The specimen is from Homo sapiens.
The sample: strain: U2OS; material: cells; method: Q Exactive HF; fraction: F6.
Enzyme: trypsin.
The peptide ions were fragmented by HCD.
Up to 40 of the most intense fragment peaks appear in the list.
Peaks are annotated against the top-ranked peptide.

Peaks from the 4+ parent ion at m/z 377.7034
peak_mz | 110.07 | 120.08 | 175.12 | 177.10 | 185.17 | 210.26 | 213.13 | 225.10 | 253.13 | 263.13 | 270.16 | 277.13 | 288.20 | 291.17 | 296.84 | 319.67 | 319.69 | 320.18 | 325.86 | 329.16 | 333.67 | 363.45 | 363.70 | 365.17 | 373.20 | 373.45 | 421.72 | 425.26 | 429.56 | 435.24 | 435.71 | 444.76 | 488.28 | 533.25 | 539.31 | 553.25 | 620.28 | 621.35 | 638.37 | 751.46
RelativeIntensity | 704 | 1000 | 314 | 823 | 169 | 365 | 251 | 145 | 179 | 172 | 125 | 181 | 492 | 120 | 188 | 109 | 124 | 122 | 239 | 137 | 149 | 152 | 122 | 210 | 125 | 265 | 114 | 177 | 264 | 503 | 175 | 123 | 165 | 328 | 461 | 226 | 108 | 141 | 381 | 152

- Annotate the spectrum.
  y(1) +R: 175.12
y(2) +L: 288.20
y(3) +H: 425.26
y(3)^2: 213.13
y(4) +N: 539.31
y(4)^2: 270.16
y(5) +V: 638.37
y(5)^2: 319.69
y(6) +L: 751.46
y(7)^2 +H: 444.76
y(7)^3: 296.84
y(8)^2 +S: 488.28
y(8)^3: 325.86
y(11)^3 +GRN[+0.9840]: 435.24
y(12)^4 +F: 363.45
b(5): 533.25
b(6) +S: 620.28
b(8)^2 +HL: 435.71
y(5)-NH3: 621.35
a(2): 177.10
precursor-H2O^4: 373.20
precursor-NH3^4: 373.45
internal SH: 225.10
internal GRN[+0.9840]: 329.16
imm H: 110.07
imm F: 120.08
y(12)^4+i: 363.70

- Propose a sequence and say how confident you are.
  GFGRN[+0.9840]SHLVNHLR
Confidence: high, 99%